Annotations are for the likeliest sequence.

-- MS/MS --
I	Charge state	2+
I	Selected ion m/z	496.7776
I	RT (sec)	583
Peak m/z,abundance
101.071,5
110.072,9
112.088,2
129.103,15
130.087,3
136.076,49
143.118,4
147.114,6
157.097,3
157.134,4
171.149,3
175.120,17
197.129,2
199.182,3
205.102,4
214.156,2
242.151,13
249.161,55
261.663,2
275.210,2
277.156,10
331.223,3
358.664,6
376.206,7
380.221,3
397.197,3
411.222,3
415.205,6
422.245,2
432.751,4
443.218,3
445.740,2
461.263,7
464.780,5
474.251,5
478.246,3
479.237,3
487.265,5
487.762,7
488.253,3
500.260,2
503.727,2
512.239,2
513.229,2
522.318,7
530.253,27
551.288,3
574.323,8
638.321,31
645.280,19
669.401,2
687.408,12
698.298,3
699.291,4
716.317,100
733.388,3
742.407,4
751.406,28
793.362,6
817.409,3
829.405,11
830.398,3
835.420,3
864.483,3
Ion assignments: 101.071 is a2, 129.103 is y1-H2O, 130.087 is y1-NH3, 147.114 is y1, 214.156 is a3, 242.151 is b3, 275.210 is y2, 376.206 is y6++, 422.245 is y3, 432.751 is y7++, 461.263 is y8++, 464.780 is p-CH4SO++, 551.288 is y4, 574.323 is y5-CH4SO, 638.321 is y5, 687.408 is y6-CH4SO, 733.388 is y6-H2O, 751.406 is y6, 864.483 is y7
Putative peptide: AGILSEM[Oxidation]KK
Conf.: confident
PTMs: oxidation on M7 | Theoretical neutral mass: 991.5372 Da | Error: +3.5 ppm | Bond coverage: 8 of 8 | Measured neutral mass: 991.541 Da
Apparently also in the isolation window: YIADSHMR [z=2] - 175.120 is y1, 277.156 is b2, 443.218 is y3, 530.253 is y4, 645.280 is y5, 716.317 is y6, 829.405 is y7

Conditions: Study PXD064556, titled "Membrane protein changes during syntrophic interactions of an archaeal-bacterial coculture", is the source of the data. The study covers Nitratidesulfovibrio vulgaris str. Hildenborough and Methanococcus maripaludis S2. The sample: material: whole cells; medium: CCMA medium, anaerobic, 37 °C; time: stationary phase. For digestion, trypsin was used. The spectra come from Orbitrap Exploris 480, and fragmentation was by HCD.